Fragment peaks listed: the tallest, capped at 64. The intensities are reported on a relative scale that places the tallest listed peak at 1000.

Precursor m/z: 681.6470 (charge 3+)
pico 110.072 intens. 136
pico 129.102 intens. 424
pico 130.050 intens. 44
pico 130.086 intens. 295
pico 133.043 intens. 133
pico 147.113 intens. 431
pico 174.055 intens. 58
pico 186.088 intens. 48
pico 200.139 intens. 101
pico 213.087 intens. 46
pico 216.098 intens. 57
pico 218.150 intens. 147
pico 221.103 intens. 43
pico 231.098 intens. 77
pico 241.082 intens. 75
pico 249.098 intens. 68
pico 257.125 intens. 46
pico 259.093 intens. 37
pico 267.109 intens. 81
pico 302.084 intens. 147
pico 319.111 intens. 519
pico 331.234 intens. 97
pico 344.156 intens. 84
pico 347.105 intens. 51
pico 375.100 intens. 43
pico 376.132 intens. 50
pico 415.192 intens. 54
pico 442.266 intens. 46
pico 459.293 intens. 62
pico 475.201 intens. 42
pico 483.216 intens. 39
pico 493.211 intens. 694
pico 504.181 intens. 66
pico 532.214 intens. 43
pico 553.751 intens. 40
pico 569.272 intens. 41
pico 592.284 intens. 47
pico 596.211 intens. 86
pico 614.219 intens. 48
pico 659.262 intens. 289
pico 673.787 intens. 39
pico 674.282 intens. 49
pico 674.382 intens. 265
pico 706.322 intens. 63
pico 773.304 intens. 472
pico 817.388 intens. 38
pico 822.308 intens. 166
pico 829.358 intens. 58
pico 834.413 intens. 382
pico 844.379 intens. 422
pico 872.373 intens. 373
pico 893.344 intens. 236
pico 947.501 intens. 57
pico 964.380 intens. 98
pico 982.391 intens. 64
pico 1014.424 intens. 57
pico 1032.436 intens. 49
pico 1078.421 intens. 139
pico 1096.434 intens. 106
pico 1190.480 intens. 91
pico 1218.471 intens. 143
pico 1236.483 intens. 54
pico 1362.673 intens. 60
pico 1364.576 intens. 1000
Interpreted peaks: 147.113: y1, 218.150: y2, 331.234: y3, 459.293: y4, 674.382: y6, 834.413: y7, 947.501: y8, 259.093: b2, 614.219: b5, 982.391: b9, 1096.434: b10, 129.102: y1-H2O, 130.086: y1-NH3, 200.139: y2-H2O, 442.266: y4-NH3, 817.388: y7-NH3, 241.082: b2-H2O, 596.211: b5-H2O, 822.308: b7-H2O, 893.344: b8-H2O, 964.380: b9-H2O, 1032.436: b10-CH4SO, 1078.421: b10-H2O, 231.098: a2, 257.125: int AAN, 344.156: int SQQ, 483.216: int PEAAN, 110.072: immonium H, 133.043: immonium C(cam)
Best hit: EEAM[Oxidation]HPEAANIC[Carbamidomethyl]SQQLAK (prob. 99%)
Modifications: oxidation on M4 and carbamidomethylation on C12
Calculated monoisotopic mass: 2041.9197 Da
Error: -0.3 ppm
Explained intensity: 42%
Backbone bonds with an ion: 10 of 17
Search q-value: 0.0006
Observed mass: 2041.919 Da
Residues whose order the peaks leave open: A3-H5, P6-A9, S13-Q14

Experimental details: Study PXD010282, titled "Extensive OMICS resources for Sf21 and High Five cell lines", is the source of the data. Organisms in this study: Spodoptera frugiperda and Trichoplusia ni. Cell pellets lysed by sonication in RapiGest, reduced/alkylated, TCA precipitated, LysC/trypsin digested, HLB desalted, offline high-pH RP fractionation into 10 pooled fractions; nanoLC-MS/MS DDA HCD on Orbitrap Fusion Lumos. Enzyme used for proteolysis: trypsin. Peaks come from MaxQuant's processed lists, in which most multiply charged fragments are given as 1+.